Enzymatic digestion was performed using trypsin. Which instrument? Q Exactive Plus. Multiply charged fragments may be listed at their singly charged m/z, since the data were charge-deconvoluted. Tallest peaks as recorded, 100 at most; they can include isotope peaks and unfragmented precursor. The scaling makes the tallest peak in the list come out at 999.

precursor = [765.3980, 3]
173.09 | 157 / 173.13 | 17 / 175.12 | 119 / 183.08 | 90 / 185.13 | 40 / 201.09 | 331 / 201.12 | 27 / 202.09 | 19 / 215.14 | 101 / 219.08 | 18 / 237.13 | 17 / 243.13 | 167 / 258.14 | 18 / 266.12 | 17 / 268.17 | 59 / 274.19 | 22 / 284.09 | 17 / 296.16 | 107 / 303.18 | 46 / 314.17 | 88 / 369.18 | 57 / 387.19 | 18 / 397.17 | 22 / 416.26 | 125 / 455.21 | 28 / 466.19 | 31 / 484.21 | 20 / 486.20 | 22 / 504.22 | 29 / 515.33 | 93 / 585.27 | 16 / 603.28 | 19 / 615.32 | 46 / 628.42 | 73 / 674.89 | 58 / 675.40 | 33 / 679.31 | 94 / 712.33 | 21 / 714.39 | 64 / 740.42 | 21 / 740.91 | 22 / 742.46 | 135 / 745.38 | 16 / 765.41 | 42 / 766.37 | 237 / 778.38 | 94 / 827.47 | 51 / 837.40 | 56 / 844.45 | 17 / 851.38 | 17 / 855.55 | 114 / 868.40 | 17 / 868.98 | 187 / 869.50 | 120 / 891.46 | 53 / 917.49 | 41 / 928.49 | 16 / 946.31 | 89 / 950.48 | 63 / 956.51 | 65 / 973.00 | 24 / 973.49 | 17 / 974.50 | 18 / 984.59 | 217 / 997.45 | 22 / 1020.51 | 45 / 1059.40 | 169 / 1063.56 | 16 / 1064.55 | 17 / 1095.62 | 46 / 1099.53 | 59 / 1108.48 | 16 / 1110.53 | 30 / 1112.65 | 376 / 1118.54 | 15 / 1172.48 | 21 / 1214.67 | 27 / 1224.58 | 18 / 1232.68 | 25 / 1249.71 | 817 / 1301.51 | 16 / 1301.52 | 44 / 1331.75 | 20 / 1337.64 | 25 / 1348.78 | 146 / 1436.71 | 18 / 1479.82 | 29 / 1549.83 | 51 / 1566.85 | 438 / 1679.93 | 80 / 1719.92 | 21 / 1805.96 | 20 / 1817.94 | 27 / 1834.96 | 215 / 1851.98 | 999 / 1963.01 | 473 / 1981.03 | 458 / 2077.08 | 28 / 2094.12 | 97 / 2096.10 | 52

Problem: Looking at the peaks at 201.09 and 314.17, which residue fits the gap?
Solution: Observed 113.08, residue mass 113.08, matched to leucine or isoleucine (L/I).

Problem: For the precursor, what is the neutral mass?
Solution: The m/z less the proton mass (1.00728), all multiplied by 3, is 2293.172 Da.

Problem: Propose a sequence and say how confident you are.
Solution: EALEN(+0.98)GISMVHQELNLVLQR [98%]

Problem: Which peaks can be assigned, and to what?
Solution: 173.09 a(2), 173.13 int. IS-CO, 175.12 y(1), 183.08 b(2)-H2O, 185.13 int. AL, 201.09 b(2), 201.12 int. IS, 202.09 b(2) isotope, 215.14 int. LE-CO, 219.08 int. SM, 237.13 int. VH, 243.13 int. LE, 258.14 int. GIS, 266.12 int. HQ, 296.16 b(3)-H2O, 303.18 y(2), 314.17 b(3), 416.26 y(3), 455.21 int. SMVH, 515.33 y(4), 628.42 y(5), 674.89 y(11)++, 675.40 y(11)++ isotope, 740.42 y(12)++, 742.46 y(6), 855.55 y(7), 868.98 y(15)++, 917.49 y(16)-H2O++, 984.59 y(8), 1095.62 y(9)-NH3, 1112.65 y(9), 1232.68 y(10)-NH3, 1249.71 y(10), 1331.75 y(11)-NH3, 1348.78 y(11), 1479.82 y(12), 1549.83 y(13)-NH3, 1566.85 y(13), 1679.93 y(14), 1719.92 y(15)-NH3, 1834.96 y(16)-NH3, 1851.98 y(16), 1963.01 y(17)-H2O, 1981.03 y(17), 2077.08 y(18)-NH3, 2094.12 y(18)

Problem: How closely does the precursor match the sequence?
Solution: Theoretical m/z 765.3985; mass error -0.6 ppm.

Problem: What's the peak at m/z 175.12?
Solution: The signal at m/z 175.12 corresponds to y(1), namely the last residue (R), charge 1+.